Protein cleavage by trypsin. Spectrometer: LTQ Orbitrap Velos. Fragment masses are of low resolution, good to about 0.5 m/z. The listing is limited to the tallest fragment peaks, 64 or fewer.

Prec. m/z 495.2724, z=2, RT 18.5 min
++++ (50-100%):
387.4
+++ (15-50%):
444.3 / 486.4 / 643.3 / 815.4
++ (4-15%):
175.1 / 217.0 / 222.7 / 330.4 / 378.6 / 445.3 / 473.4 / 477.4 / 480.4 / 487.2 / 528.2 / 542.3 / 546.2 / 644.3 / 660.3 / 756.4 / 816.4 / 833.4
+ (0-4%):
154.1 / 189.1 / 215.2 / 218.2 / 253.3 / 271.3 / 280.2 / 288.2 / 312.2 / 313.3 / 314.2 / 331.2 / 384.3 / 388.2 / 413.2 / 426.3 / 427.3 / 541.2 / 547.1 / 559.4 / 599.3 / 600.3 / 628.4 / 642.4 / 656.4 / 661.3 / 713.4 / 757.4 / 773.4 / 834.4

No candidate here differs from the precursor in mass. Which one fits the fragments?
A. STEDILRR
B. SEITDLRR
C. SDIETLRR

B, i.e. SEITDLRR. Matched b and y ions by option: 6 for A, 11 for B and 6 for C.

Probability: 0.99
Fragment matches:
mz,ion
175.1,y1
331.2,y2
444.3,y3
559.4,y4
280.2,y4++
660.3,y5
387.4,y6++
217.0,b2
546.2,b5
815.4,b7
426.3,y3-H2O
541.2,y4-H2O
542.3,y4-NH3
642.4,y5-H2O
643.3,y5-NH3
756.4,y6-NH3
312.2,b3-H2O
413.2,b4-H2O
528.2,b5-H2O
189.1,a2
486.4,p-H2O++
445.3,y3 iso1
547.1,b5 iso1
644.3,y5-NH3 iso1
661.3,y5 iso1
757.4,y6-NH3 iso1
816.4,b7 iso1